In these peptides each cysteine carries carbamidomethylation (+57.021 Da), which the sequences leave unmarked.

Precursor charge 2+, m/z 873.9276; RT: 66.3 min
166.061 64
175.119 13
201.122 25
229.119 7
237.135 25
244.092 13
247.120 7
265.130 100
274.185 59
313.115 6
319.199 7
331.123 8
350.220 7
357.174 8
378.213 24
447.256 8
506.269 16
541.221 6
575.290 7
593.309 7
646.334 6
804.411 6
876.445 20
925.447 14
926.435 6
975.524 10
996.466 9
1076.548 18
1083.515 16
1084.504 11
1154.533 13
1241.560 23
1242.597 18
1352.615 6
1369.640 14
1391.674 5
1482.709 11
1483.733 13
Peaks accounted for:
- 175.12: y1 +R
- 274.19: y2 +V
- 925.45: y9
- 996.47: y10 +A
- 1083.52: y11 +S
- 1154.53: y12 +A
- 1241.56: y13 +S
- 1369.64: y14 +Q
- 1482.71: y15 +L
- 166.06: b1 +(fo)-H
- 265.13: b2 +V
- 378.21: b3 +L
- 506.27: b4 +Q
- 593.31: b5 +S
- 1352.62: y14-NH3
- 247.12: b2-H2O
- 575.29: b5-H2O
- 646.33: b6-H2O
- 804.41: b8-H2O
- 237.14: a2
- 350.22: a3
Assignment: (fo)-HVLQSASAGSGSFTDVR
Estimated confidence: very likely, 90%
Calculated monoisotopic mass: 1745.8333 Da; Explained intensity: 70%; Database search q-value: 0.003; Protein: Fibronectin (Fn1, P04937); Protein's organism: Rattus norvegicus; Observed mass: 1745.841 Da; Residues whose order the peaks leave open: G9-D15

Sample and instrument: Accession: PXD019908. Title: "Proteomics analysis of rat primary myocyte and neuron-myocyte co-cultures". The material is from Rattus norvegicus. Sample conditions: material: neonatal cardiomyocyte and sympathetic neuron co-culture cells; treatment: co-culture with sympathetic stellate neurons. Proteins were cut into peptides with trypsin. The spectra were recorded on Q Exactive.